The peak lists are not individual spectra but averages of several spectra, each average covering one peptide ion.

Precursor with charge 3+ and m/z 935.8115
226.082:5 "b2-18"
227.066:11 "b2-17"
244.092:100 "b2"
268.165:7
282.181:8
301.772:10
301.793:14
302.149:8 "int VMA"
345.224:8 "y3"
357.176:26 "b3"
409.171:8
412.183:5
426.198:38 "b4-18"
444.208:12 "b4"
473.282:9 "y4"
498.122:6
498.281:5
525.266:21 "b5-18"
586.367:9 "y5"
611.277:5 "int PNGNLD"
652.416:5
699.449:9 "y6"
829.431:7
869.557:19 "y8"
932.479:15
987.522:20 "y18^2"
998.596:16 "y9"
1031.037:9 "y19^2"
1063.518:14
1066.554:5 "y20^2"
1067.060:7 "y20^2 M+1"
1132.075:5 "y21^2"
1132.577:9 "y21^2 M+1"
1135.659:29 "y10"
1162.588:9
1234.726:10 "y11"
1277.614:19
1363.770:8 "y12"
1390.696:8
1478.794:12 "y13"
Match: DQLSVMASPNGNLDEVHEGLLLQAVR (confident, 99%)
Modified residues: none | Monoisotopic mass: 2804.4127 Da | Share of listed intensity explained: 74% | Protein's organism: Escherichia coli | Residues whose order the peaks leave open: D1-Q2, P9-L13, G19-L20, A24-R26

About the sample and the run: organism=Escherichia coli. Fragmented by HCD.